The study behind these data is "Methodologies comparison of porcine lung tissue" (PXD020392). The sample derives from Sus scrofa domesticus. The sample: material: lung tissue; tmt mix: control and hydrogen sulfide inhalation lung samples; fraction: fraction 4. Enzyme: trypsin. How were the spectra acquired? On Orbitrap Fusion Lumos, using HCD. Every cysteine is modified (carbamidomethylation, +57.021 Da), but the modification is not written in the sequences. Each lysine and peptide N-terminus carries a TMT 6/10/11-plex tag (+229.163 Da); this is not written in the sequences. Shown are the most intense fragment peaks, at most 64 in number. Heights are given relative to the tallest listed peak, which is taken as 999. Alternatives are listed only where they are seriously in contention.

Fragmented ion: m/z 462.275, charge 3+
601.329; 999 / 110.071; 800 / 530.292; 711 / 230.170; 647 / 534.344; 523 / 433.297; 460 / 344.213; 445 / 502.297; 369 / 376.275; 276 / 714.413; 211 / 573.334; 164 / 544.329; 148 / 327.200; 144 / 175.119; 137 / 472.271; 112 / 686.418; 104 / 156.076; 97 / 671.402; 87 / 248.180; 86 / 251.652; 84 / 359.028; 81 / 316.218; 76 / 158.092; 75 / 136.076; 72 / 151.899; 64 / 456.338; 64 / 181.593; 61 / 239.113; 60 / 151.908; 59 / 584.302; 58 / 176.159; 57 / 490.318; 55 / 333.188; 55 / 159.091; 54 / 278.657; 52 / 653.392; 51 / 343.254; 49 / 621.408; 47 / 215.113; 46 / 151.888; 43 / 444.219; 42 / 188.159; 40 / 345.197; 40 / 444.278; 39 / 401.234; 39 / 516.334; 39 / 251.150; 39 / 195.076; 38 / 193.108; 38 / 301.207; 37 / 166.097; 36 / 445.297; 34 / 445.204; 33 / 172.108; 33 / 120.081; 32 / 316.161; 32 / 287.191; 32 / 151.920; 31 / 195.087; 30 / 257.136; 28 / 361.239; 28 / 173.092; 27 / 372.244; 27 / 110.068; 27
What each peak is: immonium H = 110.071, immonium W = 159.091, tag ion = 230.170, internal-HT = 239.113, internal-IH = 251.150, a1 = 316.218, y4-H2O^2+ = 327.200, b1 = 344.213, y1 = 376.275, y2 = 433.297, a2 = 502.297, y3-H2O = 516.334, b2 = 530.292, y3 = 534.344, a3 = 573.334, b3-NH3 = 584.302, b3 = 601.329, y4-H2O = 653.392, y4 = 671.402, a4 = 686.418, b4 = 714.413
Candidates:
* NWAIHTGK (confidence 99%)
Share of listed intensity explained: 73%
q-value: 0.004
Protein: Interferon regulatory factor 1 (IRF2, A0A4X1VYD7)
Precursor neutral mass: 1383.803 Da